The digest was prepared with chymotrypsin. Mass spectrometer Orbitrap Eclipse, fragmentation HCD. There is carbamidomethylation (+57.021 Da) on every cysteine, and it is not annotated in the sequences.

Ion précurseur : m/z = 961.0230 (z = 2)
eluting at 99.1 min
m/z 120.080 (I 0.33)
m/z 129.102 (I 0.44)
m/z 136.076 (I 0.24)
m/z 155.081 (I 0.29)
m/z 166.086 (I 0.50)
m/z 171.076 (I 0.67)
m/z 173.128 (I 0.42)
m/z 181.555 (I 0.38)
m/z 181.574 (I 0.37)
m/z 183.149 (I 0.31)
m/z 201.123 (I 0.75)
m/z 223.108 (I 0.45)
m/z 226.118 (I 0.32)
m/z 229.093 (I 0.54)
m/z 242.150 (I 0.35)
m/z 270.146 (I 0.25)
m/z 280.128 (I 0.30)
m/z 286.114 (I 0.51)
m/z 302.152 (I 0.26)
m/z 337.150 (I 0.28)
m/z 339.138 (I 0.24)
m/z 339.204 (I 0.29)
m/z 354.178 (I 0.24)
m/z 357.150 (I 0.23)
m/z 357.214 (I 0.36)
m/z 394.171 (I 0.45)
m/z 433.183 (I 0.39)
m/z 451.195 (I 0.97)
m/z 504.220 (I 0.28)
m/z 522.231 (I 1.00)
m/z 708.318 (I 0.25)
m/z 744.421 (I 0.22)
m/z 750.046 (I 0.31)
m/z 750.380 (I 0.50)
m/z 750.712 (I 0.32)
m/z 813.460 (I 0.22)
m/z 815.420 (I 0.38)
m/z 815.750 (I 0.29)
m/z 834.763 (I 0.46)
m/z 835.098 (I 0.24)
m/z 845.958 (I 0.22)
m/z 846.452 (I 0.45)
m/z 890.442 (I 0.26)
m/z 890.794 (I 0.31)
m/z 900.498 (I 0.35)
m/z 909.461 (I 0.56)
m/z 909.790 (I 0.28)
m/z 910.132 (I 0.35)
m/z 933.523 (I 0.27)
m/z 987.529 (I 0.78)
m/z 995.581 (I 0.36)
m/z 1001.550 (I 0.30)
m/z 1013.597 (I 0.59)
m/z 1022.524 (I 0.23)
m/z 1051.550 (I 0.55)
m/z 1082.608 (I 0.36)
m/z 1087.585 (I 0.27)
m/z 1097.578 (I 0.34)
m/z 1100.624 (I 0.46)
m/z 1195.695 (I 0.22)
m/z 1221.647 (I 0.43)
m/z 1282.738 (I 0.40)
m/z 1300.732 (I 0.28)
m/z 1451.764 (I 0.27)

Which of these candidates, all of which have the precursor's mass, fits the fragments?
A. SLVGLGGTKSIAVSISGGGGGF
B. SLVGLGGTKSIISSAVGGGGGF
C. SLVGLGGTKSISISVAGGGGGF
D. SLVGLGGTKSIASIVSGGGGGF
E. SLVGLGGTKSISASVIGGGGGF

The peptide is SLVGLGGTKSISISVAGGGGGF (C).

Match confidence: near certain, 99%
Ion assignments:
166.086  y1
223.108  y2
280.128  y3
337.150  y4
394.171  y5
451.195  y6
522.231  y7
708.318  y9
1451.764  y17
201.123  b2
357.214  b4
900.498  b10
1013.597  b11
1100.624  b12
1300.732  b14
890.442  y11-H2O
339.204  b4-H2O
995.581  b11-H2O
1082.608  b12-H2O
1195.695  b13-H2O
1282.738  b14-H2O
173.128  a2
229.093  internal GGGG
120.080  immonium F